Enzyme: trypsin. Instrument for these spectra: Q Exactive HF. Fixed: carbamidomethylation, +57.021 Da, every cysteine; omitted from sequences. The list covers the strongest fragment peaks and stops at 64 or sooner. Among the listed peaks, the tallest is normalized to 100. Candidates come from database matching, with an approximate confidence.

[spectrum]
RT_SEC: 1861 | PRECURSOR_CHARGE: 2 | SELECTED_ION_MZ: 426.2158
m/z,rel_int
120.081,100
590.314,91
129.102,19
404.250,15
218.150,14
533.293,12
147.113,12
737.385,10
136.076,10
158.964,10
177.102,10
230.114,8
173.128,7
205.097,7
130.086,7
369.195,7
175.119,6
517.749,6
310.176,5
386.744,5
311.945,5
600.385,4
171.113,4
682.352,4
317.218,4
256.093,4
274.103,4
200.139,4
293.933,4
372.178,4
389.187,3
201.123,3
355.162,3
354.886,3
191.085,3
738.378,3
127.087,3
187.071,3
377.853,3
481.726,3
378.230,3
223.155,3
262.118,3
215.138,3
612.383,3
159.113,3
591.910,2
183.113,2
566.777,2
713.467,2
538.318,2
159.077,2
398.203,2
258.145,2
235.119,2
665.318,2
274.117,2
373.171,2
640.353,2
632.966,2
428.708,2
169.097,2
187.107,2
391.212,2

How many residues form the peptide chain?
Peptide length = 9 residues.

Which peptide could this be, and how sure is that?
  GGFGESVAK (99%)

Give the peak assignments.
{"120.081": "Imm-F", "129.102": "y1-H2O", "130.086": "y1-NH3", "147.113": "y1", "159.077": "internal GE-CO", "159.113": "internal SV-CO", "169.097": "internal SV-H2O", "171.113": "internal VA", "177.102": "internal GF-CO", "187.071": "internal GE", "187.107": "internal SV", "200.139": "y2-H2O", "201.123": "y2-NH3", "205.097": "internal GF", "218.150": "y2", "256.093": "internal GES-H2O", "258.145": "y5-H2O++", "262.118": "b3", "274.103": "internal GES", "317.218": "y3", "369.195": "y7++", "373.171": "internal GESV", "404.250": "y4", "533.293": "y5", "590.314": "y6", "737.385": "y7"}

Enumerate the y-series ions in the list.
y1, y2, y3, y4, y5, y6 and y7.

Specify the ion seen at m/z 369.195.
The peak at m/z 369.195 belongs to y7++, i.e. the last 7 residues (FGESVAK), charge 2+.

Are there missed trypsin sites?
It has none.

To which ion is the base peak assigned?
Peak m/z 120.081 -> Imm-F: the immonium ion of phenylalanine.